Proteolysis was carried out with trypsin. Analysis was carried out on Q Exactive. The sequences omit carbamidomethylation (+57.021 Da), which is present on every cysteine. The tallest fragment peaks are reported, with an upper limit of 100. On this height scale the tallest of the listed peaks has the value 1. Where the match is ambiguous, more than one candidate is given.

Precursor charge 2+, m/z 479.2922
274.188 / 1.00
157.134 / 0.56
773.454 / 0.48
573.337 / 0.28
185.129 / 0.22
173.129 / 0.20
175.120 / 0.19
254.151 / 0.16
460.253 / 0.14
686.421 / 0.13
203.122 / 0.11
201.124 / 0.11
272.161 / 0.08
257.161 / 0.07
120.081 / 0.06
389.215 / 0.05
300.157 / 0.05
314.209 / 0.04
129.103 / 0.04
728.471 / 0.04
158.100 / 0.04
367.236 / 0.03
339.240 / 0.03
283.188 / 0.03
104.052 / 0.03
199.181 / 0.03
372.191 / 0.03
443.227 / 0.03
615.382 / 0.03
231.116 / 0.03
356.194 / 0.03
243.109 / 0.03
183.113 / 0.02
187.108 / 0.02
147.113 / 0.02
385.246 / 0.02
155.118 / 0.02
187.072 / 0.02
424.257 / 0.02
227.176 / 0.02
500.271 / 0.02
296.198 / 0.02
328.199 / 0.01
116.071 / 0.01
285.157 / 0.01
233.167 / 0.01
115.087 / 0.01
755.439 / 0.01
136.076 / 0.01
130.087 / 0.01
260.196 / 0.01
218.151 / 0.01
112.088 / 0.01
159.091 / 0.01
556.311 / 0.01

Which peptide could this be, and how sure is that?
ALSLIADVR (99%)

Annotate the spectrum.
175.120 y1 | 274.188 y2 | 389.215 y3 | 460.253 y4 | 573.337 y5 | 686.421 y6 | 773.454 y7 | 185.129 b2 | 272.161 b3 | 385.246 b4 | 257.161 y2-NH3 | 372.191 y3-NH3 | 443.227 y4-NH3 | 556.311 y5-NH3 | 755.439 y7-H2O | 254.151 b3-H2O | 367.236 b4-H2O | 157.134 a2 | 173.129 int(LS-CO) | 183.113 int(LS-H2O) | 187.072 int(AD) | 199.181 int(LI-CO) | 201.124 int(LS) | 227.176 int(LI) | 296.198 int(LSL-H2O) | 300.157 int(IAD) | 314.209 int(LSL) | 112.088 Imm-R-NH3

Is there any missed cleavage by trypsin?
No site was missed.

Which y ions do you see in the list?
y1, y2, y3, y4, y5, y6 and y7.

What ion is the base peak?
m/z 274.188, ion y2, the last 2 residues (VR), charge 1+.